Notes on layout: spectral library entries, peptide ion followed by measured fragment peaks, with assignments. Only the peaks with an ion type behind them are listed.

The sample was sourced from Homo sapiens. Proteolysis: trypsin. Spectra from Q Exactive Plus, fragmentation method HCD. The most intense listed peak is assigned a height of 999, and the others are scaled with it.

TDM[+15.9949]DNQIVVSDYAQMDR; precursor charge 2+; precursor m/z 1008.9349
175.119 333 y1+
217.081 41 b2+
243.109 43 internal-NQ
263.069 121 internal-DM[+15.9949]
290.145 69 y2+
364.116 68 b3+
377.112 57 internal-M[+15.9949]DN
378.096 42 internal-DM[+15.9949]D
421.187 112 y3+
461.135 42 b4-H2O+
479.141 93 b4+
505.170 69 internal-M[+15.9949]DNQ
529.188 44 b5-CH4SO+
549.244 99 y4+
575.178 60 b5-H2O+
576.164 64 b5-NH3+
593.186 126 b5+
620.282 138 y5+
657.248 69 b6-CH4SO+
703.229 61 b6-H2O+
704.219 196 b6-NH3+
721.244 189 b6+
783.345 431 y6+
816.319 58 b7-H2O+
817.305 105 b7-NH3+
834.336 100 b7+
898.370 182 y7+
916.368 44 b8-NH3+
933.388 38 b8+
985.404 771 y8+
1084.471 804 y9+
1166.512 30 y10-NH3+
1183.541 999 y10+
1296.627 399 y11+
1424.686 86 y12+
Confidence in the match: very high